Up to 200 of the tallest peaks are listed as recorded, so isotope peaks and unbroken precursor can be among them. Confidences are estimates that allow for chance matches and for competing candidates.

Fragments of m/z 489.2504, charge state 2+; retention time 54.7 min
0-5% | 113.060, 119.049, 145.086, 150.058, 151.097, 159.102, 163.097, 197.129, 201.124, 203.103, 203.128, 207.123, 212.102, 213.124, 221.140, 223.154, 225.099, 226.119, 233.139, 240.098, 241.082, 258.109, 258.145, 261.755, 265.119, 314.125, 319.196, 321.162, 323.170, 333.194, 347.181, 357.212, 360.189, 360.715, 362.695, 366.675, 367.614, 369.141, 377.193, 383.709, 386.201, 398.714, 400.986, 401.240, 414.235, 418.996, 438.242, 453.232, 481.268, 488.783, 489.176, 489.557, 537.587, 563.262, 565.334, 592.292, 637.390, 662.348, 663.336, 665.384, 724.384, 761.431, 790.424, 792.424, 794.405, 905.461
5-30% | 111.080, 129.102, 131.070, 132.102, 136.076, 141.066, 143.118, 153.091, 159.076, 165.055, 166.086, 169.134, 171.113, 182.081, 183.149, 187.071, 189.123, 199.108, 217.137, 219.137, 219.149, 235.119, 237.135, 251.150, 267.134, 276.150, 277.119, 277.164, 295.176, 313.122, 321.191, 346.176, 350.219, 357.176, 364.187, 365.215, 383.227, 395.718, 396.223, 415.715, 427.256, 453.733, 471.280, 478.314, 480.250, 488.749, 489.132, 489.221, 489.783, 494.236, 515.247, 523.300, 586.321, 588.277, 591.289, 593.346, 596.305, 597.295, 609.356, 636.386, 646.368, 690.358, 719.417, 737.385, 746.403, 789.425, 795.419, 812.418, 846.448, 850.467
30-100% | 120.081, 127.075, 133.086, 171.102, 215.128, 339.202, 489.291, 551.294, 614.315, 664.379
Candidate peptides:
1. KEQEVPTF: 90%
PTMs: none
Formula: C44H68N10O15
Monoisotopic mass: 976.4866 Da
Mass error: -0.3 ppm
Matched intensity: 13%
Bond coverage: 6 of 7
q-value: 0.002
Protein match: DNA/RNA-binding protein KIN17 (KIN, O60870)
Order taken from the database: K1-E2
Peak assignments: imm F (120.081), y1 (166.086), b2 (258.145), y2 (267.134), y3-H2O (346.176), y3-H2O isotope (347.181), y3 (364.187), b3 (386.201), precursor-H2O 2+ (480.250), b4 (515.247), a5 (586.321), b5-H2O (596.305), b5-NH3 (597.295), b5 (614.315), b7-H2O (794.405), b7 (812.418)
Another precursor seems to contribute: ADKVHLMY, charge 2, m/z 488.75; its peaks: y1 (182.081), b2 (187.071), y2 (313.122), b4 (414.235), b5 (551.294), y4 (563.262), b6 (664.379), y6 (790.424), b7 (795.419), y7 (905.461)

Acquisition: The sample derives from Homo sapiens. Experimental condition: material: primary tumor tissue (large intestine); clinical group: colorectal adenocarcinoma; extract: HLA class I peptides (W6/32 immunoprecipitation). Digestion protocol: none (no protease). The experiment used Orbitrap Ascend as its mass spectrometer.